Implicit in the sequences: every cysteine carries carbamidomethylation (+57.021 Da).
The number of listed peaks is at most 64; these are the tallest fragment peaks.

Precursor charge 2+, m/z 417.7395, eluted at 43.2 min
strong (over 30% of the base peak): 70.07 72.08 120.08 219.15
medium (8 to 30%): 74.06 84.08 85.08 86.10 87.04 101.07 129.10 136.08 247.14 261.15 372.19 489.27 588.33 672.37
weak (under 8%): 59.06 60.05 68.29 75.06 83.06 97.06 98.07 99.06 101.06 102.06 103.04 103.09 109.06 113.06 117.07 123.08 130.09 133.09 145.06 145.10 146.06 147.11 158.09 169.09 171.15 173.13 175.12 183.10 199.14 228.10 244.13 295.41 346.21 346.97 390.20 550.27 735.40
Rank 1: VFVVENK
Confidence in the match: 0.99
Runners-up: none close
Calculated mass: 833.4647 Da
Backbone bonds with an ion: 6 of 6
Fragment matches: 72.08 -> V immonium; 120.08 -> F immonium; 219.15 -> a2; 588.33 -> y5; 247.14 -> b2; 261.15 -> y2; 372.19 -> y3-H2O; 489.27 -> y4; 129.10 -> y1-H2O; 84.08 -> K-NH3 immonium; 147.11 -> y1; 390.20 -> y3; 244.13 -> y2-NH3; 171.15 -> internal-VV-CO; 130.09 -> y1-NH3; 735.40 -> y6; 102.06 -> E immonium; 346.21 -> b3; 199.14 -> internal-VV

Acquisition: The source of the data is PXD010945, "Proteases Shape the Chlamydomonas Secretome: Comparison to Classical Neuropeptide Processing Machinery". The sample was taken from Chlamydomonas reinhardtii. Proteolysis: trypsin. The spectra were recorded on Orbitrap Fusion.